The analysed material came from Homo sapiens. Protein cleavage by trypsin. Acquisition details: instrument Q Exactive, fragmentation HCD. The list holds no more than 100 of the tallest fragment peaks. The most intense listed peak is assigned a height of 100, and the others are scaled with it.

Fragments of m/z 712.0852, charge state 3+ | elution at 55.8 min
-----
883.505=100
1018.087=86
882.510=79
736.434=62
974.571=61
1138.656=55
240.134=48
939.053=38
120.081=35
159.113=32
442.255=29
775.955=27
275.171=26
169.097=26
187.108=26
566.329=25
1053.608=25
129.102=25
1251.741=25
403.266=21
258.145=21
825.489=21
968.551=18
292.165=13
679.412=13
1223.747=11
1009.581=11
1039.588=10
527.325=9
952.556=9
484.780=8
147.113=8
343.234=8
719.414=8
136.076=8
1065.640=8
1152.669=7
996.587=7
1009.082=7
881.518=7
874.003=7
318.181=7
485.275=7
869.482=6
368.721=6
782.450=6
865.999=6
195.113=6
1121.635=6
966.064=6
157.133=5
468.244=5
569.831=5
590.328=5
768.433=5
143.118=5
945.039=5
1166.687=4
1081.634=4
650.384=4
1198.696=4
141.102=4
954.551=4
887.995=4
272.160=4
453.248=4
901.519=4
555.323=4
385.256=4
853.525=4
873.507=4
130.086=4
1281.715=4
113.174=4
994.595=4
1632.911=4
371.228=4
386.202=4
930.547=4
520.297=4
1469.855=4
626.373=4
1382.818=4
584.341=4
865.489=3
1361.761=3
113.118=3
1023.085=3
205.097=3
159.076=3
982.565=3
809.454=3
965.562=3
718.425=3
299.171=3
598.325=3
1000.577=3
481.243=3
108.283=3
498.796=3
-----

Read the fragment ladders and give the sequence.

Precursor record: m/z 712.0852 | charge 3+ | neutral mass 2133.234 Da.

The y ladder begins at 19.018 (water plus a proton) and is read from the C-terminus:
y1 147.113: +128.095 = K
y ion 275.171: +128.058 = tentatively Q, or A + G, order unknown
y ion 403.266: +128.095 = K
y ion 566.329: +163.063 = Y
y ion 679.412: +113.083 = L/I
y ion 736.434: +57.022 = G
y ion 883.505: +147.071 = F
y ion 996.587: +113.082 = L/I
y ion 1053.608: +57.021 = G
y ion 1166.687: +113.079 = L/I
y ion 1281.715: +115.028 = D
What is left from the last y ion to MH+: 852.53 = unidentified residues

b series (read from the N-terminus; start 1.007, a proton):
b2 187.108: +186.101 = tentatively S + V, order unknown
b3 258.145: +71.037 = A
b4 371.228: +113.083 = L/I
b5 485.275: +114.047 = N
b6 584.341: +99.066 = V
b8 853.525: +269.184 = tentatively L/I + R, order unknown
b9 968.551: +115.026 = D
b10 1081.634: +113.083 = L/I
b11 1138.656: +57.022 = G
b12 1251.741: +113.085 = L/I

Together the steps give (186.101 Da)ALNV(269.184 Da)DLGLFGLYK(128.058 Da)K, with each open stretch written as its mass. Read L as L or I.

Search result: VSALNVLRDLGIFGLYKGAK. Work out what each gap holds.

186.101 Da is VS, whose residues add up to 186.100.
269.184 Da is LR, whose residues add up to 269.185.
128.058 Da is GA, whose residues add up to 128.059.
The peptide's calculated mass is 2133.231 Da.

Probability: 99%
Matched peaks: 120.08: immonium F, 129.10: y1-H2O, 130.09: y1-NH3, 136.08: immonium Y, 147.11: y1, 159.08: internal-SA, 159.11: a2, 169.10: b2-H2O, 187.11: b2, 205.10: internal-FG, 240.13: b3-H2O, 258.15: b3, 272.16: internal-SAL, 275.17: y3, 292.17: internal-YK, 299.17: internal-ALN, 318.18: internal-GIF, 343.23: a4, 368.72: y7^2, 371.23: b4, 385.26: y4-H2O, 386.20: internal-SALN, 403.27: y4, 442.26: y8^2, 468.24: b5-NH3, 481.24: internal-FGLY, 484.78: b9^2, 485.28: b5, 498.80: y9^2, 566.33: y5, 569.83: b11^2, 584.34: b6, 626.37: b12^2, 679.41: y6, 719.41: y13^2, 736.43: y7, 775.96: y14^2, 825.49: y15^2, 853.53: b8, 873.51: y16-H2O^2, 874.00: y16-NH3^2, 882.51: y16^2, 883.51: y8, 930.55: b17^2, 939.05: y17^2, 965.56: y18-H2O^2, 966.06: y18-NH3^2, 968.55: b9, 974.57: y18^2, 996.59: y9, 1009.08: y19-H2O^2, 1009.58: y19-NH3^2, 1018.09: y19^2, 1053.61: y10, 1081.63: b10, 1121.64: b11-NH3, 1138.66: b11, 1166.69: y11, 1223.75: a12, 1251.74: b12, 1281.72: y12